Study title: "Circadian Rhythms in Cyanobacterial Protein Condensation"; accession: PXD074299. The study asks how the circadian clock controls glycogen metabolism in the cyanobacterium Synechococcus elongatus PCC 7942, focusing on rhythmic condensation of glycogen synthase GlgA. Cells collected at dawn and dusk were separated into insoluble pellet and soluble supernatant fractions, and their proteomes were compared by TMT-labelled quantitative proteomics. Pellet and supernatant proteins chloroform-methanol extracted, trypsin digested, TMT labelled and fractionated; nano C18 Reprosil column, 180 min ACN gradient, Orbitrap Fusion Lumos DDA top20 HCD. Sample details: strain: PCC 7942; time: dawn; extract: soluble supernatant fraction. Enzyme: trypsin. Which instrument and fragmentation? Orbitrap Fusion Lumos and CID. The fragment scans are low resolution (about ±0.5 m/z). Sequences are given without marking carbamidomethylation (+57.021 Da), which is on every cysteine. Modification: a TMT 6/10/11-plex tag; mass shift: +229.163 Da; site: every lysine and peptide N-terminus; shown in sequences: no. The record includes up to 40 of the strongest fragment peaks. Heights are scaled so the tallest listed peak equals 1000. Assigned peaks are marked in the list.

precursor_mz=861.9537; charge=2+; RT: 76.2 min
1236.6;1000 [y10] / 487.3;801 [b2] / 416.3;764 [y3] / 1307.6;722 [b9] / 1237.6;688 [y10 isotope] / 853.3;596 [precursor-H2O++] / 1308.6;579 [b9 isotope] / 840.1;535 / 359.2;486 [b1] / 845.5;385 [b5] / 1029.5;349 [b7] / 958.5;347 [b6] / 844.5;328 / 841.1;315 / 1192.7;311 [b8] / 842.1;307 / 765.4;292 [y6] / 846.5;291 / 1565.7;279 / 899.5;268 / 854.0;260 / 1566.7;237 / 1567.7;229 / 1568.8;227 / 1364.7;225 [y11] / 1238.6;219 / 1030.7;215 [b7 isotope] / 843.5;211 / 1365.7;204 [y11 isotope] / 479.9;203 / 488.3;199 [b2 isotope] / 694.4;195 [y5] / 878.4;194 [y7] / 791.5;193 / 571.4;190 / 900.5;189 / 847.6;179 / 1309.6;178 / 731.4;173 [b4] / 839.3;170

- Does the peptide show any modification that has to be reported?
  No reportable modification.

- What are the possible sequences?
  EQPFNLAYDQLR - 0.99

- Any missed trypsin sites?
  None were missed.